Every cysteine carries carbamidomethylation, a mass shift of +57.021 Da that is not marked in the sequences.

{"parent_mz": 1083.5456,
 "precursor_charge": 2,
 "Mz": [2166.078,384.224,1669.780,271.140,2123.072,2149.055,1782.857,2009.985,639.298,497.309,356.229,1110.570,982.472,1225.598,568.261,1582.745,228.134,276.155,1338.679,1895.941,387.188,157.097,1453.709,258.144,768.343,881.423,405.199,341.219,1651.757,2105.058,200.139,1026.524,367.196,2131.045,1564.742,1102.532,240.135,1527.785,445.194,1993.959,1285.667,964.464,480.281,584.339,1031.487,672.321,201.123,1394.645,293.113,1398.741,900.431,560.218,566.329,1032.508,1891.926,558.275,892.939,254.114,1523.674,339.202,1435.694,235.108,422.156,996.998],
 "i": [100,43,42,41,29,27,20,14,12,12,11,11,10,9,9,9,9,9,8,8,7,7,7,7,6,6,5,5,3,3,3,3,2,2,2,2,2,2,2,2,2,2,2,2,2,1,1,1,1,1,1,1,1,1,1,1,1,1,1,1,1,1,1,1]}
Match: (+43.01)-INLLSEDLDKTLEAYEEK 75%
Peak annotations:
157.10,b1
200.14,internal NL-28
201.12,internal LS
228.13,internal NL
235.11,internal AY
254.11,b2-17
258.14,y2-18
271.14,b2
276.16,y2
293.11,internal YE
341.22,internal NLL
356.23,a3
367.20,b3-17
384.22,b3
387.19,y3-18
405.20,y3
422.16,internal YEE
445.19,internal LSED
480.28,b4-17
497.31,b4
566.33,b5-18
568.26,y4
584.34,b5
639.30,y5
768.34,y6
881.42,y7
964.46,y8-18
982.47,y8
1110.57,y9
1225.60,y10
1285.67,b11
1338.68,y11
1398.74,b12
1435.69,y12-18
1453.71,y12
1527.79,b13
1564.74,y13-18
1582.75,y13
1651.76,y14-18
1669.78,y14
1782.86,y15
1895.94,y16
2009.99,y17
2166.08,parent

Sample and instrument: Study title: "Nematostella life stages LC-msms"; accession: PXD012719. Sample organism: Nematostella vectensis. The digesting enzyme was trypsin. For these measurements the instrument was Q Exactive. These are deconvoluted peaks, so an ion of higher charge, the precursor included, can appear at its 1+ m/z.